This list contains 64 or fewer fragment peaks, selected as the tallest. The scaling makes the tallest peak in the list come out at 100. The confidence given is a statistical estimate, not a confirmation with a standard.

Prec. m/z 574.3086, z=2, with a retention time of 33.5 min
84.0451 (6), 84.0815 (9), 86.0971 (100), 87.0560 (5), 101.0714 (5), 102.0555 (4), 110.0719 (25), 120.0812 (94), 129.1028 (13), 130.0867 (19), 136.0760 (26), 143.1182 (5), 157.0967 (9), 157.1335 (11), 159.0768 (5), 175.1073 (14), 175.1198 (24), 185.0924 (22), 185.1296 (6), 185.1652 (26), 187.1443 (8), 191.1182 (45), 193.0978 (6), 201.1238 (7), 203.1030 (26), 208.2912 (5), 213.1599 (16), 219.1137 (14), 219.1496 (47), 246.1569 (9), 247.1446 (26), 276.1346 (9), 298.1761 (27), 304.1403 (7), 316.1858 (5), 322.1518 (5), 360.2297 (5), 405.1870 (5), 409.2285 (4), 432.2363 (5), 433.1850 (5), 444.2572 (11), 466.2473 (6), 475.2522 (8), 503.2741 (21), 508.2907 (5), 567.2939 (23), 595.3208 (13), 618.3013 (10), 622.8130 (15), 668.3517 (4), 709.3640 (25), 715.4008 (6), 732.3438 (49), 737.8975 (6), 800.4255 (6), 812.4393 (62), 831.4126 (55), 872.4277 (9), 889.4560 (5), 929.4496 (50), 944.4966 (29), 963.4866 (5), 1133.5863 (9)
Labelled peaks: {"86.0971": "immonium L/I", "136.0760": "immonium Y", "175.1198": "y1", "444.2572": "y4", "157.1335": "a2", "246.1569": "y2", "800.4255": "y7", "185.1296": "b2", "84.0451": "immonium Q-NH3", "101.0714": "immonium Q", "963.4866": "y8"}
Putative peptide: IAYDQLPTAR (low) / LAYDQLPTAR (low)
Measured neutral mass: 1146.603 Da
Likely interfering peptide: TTIVNDAWAR (2+), giving b2 203.1030, b3 316.1858, y3 432.2363, y4 503.2741, y5 618.3013, y6 732.3438, y7 831.4126, y8 944.4966

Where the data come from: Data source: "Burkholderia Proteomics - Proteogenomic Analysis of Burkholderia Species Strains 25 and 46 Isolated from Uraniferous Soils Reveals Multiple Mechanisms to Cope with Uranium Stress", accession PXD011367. In terms of species, the sample is from Burkholderia sp. H5.7(2011). Sample conditions: strain: SRS-46; genome: SAMN08567954; material: cells; treatment: uranyl nitrate; dose: 1000 µM uranium; time: 1 day; medium: 4 M medium with 0.04% yeast extract. Proteins were cut into peptides with trypsin. Measurements were performed with Q Exactive as the instrument.